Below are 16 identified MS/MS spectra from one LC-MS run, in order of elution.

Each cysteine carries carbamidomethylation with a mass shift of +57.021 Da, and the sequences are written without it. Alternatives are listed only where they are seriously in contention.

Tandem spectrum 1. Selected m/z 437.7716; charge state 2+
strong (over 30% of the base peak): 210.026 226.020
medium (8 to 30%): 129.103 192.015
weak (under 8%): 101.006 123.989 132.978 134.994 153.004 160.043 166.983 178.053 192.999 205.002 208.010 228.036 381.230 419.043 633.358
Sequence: LKATQVSK, probability 90%
Modified residues: none
Ions assigned: 633.358 y6 | 381.230 y7 2+ | 129.103 y1-H2O

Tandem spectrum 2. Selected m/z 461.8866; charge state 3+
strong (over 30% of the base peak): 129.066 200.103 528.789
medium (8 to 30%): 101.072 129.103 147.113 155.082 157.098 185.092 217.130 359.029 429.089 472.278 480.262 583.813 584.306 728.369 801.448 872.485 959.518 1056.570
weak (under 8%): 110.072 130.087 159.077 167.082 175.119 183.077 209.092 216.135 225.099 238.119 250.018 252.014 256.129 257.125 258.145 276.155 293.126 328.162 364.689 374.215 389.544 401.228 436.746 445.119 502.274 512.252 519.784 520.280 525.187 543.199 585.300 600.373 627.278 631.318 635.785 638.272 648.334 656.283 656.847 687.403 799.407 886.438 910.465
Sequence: ICSHSAPEQQAR, probability 90%
Modified residues: only the fixed ones; Species: Homo sapiens
Ions assigned: 175.119 y1 | 374.215 y3 | 502.274 y4 | 631.318 y5 | 728.369 y6 | 364.689 y6 2+ | 799.407 y7 | 886.438 y8 | 512.252 y9 2+ | 635.785 y11 2+ | 293.126 b5 2+ | 656.283 b6 | 638.272 b6-H2O | 101.072 immonium Q | 110.072 immonium H
Probably co-isolated: AGAQPSANSKPVEK (3+, m/z 461.91): 129.066 b2 | 147.113 y1 | 200.103 b3 | 276.155 y2 | 328.162 b4 | 472.278 y4 | 600.373 y5 | 687.403 y6 | 801.448 y7 | 872.485 y8 | 959.518 y9 | 1056.570 y10

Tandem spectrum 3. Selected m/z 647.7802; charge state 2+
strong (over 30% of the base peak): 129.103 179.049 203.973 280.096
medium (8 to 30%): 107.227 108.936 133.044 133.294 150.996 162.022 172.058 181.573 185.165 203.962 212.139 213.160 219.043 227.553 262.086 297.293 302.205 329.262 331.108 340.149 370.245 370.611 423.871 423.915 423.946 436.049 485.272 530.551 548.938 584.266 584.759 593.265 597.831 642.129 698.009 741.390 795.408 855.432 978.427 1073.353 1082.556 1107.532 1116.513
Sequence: KQIDQQNCTC, probability 99%
Modified residues: only the fixed ones; Species: Homo sapiens
Ions assigned: 179.049 y1 | 280.096 y2 | 370.245 b3 | 485.272 b4 | 741.390 b6 | 855.432 b7 | 1116.513 b9 | 262.086 y2-H2O | 133.044 immonium C(cam)

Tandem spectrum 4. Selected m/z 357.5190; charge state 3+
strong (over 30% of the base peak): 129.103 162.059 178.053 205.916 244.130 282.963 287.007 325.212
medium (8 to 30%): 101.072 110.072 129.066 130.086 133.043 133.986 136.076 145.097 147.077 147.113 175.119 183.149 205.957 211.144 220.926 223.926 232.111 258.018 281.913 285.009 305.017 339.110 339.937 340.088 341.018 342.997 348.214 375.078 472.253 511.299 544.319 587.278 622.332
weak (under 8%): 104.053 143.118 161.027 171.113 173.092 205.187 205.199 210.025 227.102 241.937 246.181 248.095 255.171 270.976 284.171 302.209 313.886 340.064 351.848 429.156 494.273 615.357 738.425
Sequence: QCSALQHVK, probability 85% / TACVQGGLHK, probability 10%
Different peptides fit this precursor.
Modified residues: only the fixed ones; Species: Homo sapiens
Ions assigned, taking the likeliest candidate: 147.113 y1 | 246.181 y2 | 511.299 y4 | 348.214 y6 2+ | 129.103 y1-H2O | 130.086 y1-NH3 | 494.273 y4-NH3 | 429.156 b4-H2O | 101.072 a1 | 351.848 precursor-NH3 3+ | 110.072 immonium H | 133.043 immonium C(cam)

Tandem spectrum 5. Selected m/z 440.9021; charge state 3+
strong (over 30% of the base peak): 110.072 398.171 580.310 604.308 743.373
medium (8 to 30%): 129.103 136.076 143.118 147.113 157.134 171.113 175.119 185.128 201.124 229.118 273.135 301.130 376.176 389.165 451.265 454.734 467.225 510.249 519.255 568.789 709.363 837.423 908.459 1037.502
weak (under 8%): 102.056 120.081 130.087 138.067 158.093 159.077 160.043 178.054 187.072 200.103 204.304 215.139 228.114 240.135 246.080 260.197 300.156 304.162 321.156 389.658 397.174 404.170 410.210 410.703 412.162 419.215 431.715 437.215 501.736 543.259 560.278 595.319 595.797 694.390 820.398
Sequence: IAVEAQNKYER, probability 99%
Modified residues: none; Species: Homo sapiens
Ions assigned: 175.119 y1 | 304.162 y2 | 467.225 y3 | 595.319 y4 | 709.363 y5 | 837.423 y6 | 419.215 y6 2+ | 908.459 y7 | 454.734 y7 2+ | 1037.502 y8 | 519.255 y8 2+ | 568.789 y9 2+ | 604.308 y10 2+ | 185.128 b2 | 158.093 y1-NH3 | 820.398 y6-NH3 | 410.210 y6-H2O 2+ | 410.703 y6-NH3 2+ | 510.249 y8-H2O 2+ | 560.278 y9-NH3 2+ | 595.797 y10-NH3 2+ | 157.134 a2 | 300.156 internal-AVE | 102.056 immonium E | 136.076 immonium Y

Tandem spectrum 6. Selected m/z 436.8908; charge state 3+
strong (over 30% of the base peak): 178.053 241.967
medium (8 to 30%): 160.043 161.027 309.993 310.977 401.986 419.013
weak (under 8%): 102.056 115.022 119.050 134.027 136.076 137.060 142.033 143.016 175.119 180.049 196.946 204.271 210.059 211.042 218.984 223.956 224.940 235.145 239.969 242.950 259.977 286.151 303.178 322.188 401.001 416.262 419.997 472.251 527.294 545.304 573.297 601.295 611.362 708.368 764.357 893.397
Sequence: IRDSEYEIQR, probability 90%
Modified residues: none; Species: Homo sapiens
Ions assigned: 175.119 y1 | 303.178 y2 | 416.262 y3 | 545.304 y4 | 708.368 y5 | 472.251 b4 | 601.295 b5 | 764.357 b6 | 893.397 b7 | 286.151 y2-NH3 | 527.294 y4-H2O | 573.297 a5 | 102.056 immonium E | 136.076 immonium Y

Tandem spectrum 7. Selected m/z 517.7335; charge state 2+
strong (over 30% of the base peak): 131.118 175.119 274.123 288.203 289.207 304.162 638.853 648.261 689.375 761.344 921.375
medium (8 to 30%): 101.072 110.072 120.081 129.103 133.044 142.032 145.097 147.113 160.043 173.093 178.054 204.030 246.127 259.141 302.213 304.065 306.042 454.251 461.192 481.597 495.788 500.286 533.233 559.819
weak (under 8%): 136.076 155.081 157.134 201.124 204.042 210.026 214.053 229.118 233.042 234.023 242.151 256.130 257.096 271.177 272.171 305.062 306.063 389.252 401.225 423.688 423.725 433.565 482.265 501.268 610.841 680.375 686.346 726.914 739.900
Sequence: ICLDNDER, probability 99%
Modified residues: only the fixed ones; Species: Homo sapiens
Ions assigned: 175.119 y1 | 304.162 y2 | 533.233 y4 | 648.261 y5 | 761.344 y6 | 921.375 y7 | 461.192 y7 2+ | 274.123 b2 | 246.127 a2 | 133.044 immonium C(cam)

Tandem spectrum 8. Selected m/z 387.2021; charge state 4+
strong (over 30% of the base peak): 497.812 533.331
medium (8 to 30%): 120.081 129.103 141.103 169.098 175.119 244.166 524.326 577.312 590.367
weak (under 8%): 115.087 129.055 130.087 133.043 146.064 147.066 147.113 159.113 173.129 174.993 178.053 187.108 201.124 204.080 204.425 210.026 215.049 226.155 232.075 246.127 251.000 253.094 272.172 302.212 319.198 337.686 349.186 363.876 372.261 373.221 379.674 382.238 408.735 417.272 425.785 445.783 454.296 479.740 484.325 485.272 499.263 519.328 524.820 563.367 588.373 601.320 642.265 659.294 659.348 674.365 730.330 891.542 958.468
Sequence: ACLDRNPEAFKPK, probability 90%
Modified residues: only the fixed ones; Species: Homo sapiens
Ions assigned: 147.113 y1 | 244.166 y2 | 372.261 y3 | 519.328 y4 | 590.367 y5 | 408.735 y7 2+ | 601.320 y10 2+ | 232.075 b2 | 730.330 b6 | 129.103 y1-H2O | 130.087 y1-NH3 | 226.155 y2-H2O | 204.080 a2 | 120.081 immonium F | 133.043 immonium C(cam)

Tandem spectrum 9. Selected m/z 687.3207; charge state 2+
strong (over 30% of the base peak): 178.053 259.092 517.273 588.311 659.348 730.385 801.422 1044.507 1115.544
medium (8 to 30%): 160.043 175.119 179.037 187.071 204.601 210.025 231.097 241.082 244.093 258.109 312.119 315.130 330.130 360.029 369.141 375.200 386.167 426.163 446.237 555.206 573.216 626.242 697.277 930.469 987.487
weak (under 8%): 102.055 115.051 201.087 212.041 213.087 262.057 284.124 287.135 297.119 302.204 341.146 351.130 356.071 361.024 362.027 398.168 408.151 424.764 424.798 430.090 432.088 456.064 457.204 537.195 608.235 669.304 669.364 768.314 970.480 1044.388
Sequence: EEAGGEAAAAAAAER, probability 99%
Modified residues: none; Species: Homo sapiens
Ions assigned: 175.119 y1 | 375.200 y3 | 446.237 y4 | 517.273 y5 | 588.311 y6 | 659.348 y7 | 730.385 y8 | 801.422 y9 | 930.469 y10 | 987.487 y11 | 1044.507 y12 | 1115.544 y13 | 259.092 b2 | 330.130 b3 | 573.216 b6 | 287.135 y2-NH3 | 241.082 b2-H2O | 312.119 b3-H2O | 369.141 b4-H2O | 426.163 b5-H2O | 555.206 b6-H2O | 626.242 b7-H2O | 697.277 b8-H2O | 768.314 b9-H2O | 102.055 a1 | 231.097 a2 | 115.051 internal-GG | 187.071 internal-GE | 201.087 internal-EA | 244.093 internal-GGE | 258.109 internal-EAG | 315.130 internal-EAGG

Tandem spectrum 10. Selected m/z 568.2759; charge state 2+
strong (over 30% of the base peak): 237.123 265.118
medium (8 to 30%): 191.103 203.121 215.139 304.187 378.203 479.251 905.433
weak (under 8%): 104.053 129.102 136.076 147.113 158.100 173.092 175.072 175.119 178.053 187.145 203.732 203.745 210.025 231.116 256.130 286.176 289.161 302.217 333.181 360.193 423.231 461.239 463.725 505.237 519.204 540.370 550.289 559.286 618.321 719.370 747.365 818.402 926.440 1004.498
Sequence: MVSAEISENR, probability 90%
Modified residues: none; Species: Homo sapiens
Ions assigned: 175.119 y1 | 289.161 y2 | 505.237 y4 | 618.321 y5 | 747.365 y6 | 818.402 y7 | 905.433 y8 | 1004.498 y9 | 231.116 b2 | 203.121 a2 | 104.053 immonium M

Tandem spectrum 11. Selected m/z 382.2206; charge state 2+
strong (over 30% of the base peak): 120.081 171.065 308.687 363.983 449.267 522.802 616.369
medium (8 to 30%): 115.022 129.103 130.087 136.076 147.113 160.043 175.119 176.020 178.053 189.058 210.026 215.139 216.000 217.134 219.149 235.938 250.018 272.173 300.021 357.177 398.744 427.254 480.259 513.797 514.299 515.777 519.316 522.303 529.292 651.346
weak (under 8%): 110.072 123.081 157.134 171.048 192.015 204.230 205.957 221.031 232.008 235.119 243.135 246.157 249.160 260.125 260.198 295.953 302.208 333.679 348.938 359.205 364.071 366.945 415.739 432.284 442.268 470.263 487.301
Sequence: FPSTAIK, probability 98%
Modified residues: none; Species: Homo sapiens
Ions assigned: 147.113 y1 | 260.198 y2 | 432.284 y4 | 519.316 y5 | 616.369 y6 | 308.687 y6 2+ | 129.103 y1-H2O | 130.087 y1-NH3 | 217.134 a2 | 260.125 internal-STA | 357.177 internal-PSTA | 470.263 internal-PSTAI | 120.081 immonium F

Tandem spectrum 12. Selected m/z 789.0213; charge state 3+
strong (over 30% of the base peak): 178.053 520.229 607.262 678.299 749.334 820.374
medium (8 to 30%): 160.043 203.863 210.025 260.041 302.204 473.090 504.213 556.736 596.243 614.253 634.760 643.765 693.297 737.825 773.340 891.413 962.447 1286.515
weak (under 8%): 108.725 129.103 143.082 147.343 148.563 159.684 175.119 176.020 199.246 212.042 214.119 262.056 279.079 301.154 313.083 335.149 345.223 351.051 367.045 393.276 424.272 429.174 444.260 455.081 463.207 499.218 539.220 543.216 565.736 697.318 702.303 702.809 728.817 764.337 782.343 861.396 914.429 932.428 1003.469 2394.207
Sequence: ADGGGAGGAPASSSSSSVAAAAASGQCR, probability 99%
Modified residues: only the fixed ones; Species: Homo sapiens
Ions assigned: 175.119 y1 | 335.149 y2 | 463.207 y3 | 520.229 y4 | 607.262 y5 | 678.299 y6 | 749.334 y7 | 820.374 y8 | 891.413 y9 | 962.447 y10 | 429.174 b6 | 543.216 b8 | 614.253 b9 | 782.343 b11 | 596.243 b9-H2O | 693.297 b10-H2O | 764.337 b11-H2O | 1286.515 b17-H2O | 143.082 internal-AA | 214.119 internal-AAA | 301.154 internal-AAAS

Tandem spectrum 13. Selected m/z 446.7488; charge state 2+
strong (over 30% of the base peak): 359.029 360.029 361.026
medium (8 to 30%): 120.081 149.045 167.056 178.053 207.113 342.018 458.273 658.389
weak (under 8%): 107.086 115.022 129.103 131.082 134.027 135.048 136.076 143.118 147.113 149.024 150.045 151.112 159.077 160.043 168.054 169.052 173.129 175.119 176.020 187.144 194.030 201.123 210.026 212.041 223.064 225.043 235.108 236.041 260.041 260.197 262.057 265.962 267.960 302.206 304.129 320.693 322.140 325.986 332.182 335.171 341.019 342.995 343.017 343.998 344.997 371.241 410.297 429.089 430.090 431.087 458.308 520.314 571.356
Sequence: SFSISPVR, probability 99%
Modified residues: none; Species: Homo sapiens
Ions assigned: 175.119 y1 | 371.241 y3 | 458.273 y4 | 571.356 y5 | 658.389 y6 | 235.108 b2 | 322.140 b3 | 320.693 y6-H2O 2+ | 304.129 b3-H2O | 207.113 a2 | 120.081 immonium F

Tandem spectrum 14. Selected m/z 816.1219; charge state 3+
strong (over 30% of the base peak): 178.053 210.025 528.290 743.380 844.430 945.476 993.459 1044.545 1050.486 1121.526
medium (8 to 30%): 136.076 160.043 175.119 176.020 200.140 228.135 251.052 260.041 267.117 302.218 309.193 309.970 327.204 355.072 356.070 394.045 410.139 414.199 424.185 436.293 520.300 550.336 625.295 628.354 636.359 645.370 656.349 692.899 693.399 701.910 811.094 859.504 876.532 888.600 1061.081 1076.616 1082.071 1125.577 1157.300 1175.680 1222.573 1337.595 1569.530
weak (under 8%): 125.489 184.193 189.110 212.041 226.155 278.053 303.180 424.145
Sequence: QVVPKPINPTSQIVTTSQPQQR, probability 99%
Modified residues: none; Species: Homo sapiens
Ions assigned: 175.119 y1 | 303.180 y2 | 528.290 y4 | 656.349 y5 | 743.380 y6 | 844.430 y7 | 945.476 y8 | 1044.545 y9 | 228.135 b2 | 327.204 b3 | 876.532 b8 | 645.370 b12 2+ | 701.910 b13 2+ | 309.193 b3-H2O | 859.504 b8-NH3 | 636.359 b12-H2O 2+ | 692.899 b13-H2O 2+ | 693.399 b13-NH3 2+ | 200.140 a2 | 226.155 internal-PK | 414.199 internal-PTSQ | 436.293 internal-PKPI | 550.336 internal-PKPIN

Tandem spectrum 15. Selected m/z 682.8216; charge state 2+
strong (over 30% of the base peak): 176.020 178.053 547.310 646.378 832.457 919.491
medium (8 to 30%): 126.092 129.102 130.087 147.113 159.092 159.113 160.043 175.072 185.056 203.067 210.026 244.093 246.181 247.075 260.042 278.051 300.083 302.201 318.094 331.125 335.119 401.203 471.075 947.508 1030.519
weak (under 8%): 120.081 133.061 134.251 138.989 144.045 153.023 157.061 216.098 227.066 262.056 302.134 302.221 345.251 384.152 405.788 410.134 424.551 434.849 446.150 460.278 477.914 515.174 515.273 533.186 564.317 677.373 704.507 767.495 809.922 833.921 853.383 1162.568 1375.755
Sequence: DSDQSWVSDVVK, probability 99%
Modified residues: none; Species: Homo sapiens
Ions assigned: 147.113 y1 | 246.181 y2 | 345.251 y3 | 460.278 y4 | 547.310 y5 | 646.378 y6 | 832.457 y7 | 919.491 y8 | 1162.568 y10 | 203.067 b2 | 318.094 b3 | 446.150 b4 | 533.186 b5 | 129.102 y1-H2O | 130.087 y1-NH3 | 1030.519 y9-NH3 | 515.273 y9-H2O 2+ | 185.056 b2-H2O | 300.083 b3-H2O | 515.174 b5-H2O | 175.072 a2 | 216.098 internal-QS | 244.093 internal-DQ | 302.134 internal-VSD | 331.125 internal-SDQ | 401.203 internal-VSDV | 159.092 immonium W

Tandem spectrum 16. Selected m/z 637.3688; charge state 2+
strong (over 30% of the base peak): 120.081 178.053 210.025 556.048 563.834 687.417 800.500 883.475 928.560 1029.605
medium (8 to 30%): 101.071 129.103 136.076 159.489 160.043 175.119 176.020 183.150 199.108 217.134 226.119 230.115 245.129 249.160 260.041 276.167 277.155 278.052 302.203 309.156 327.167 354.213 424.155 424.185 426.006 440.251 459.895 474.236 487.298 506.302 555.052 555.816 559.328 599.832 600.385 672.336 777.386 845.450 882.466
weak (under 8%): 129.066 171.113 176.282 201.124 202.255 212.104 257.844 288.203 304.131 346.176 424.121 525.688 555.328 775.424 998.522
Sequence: FPTQISLAQLR, probability 99%
Modified residues: none; Species: Homo sapiens
Ions assigned: 175.119 y1 | 288.203 y2 | 487.298 y4 | 600.385 y5 | 687.417 y6 | 800.500 y7 | 928.560 y8 | 1029.605 y9 | 563.834 y10 2+ | 245.129 b2 | 346.176 b3 | 474.236 b4 | 506.302 y9-H2O 2+ | 217.134 a2 | 309.156 internal-PTQ-H2O | 327.167 internal-PTQ | 440.251 internal-PTQI | 101.071 immonium Q | 120.081 immonium F

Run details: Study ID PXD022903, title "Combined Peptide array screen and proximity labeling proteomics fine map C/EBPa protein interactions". Source species: Homo sapiens. Recorded for this sample: strain: NB4; material: cells; extract: neutravidin pulldown of biotinylated proteins; method: BioID, label-free DDA, Q Exactive HF-X. Proteins were proteolysed with trypsin. Fragmentation used: HCD.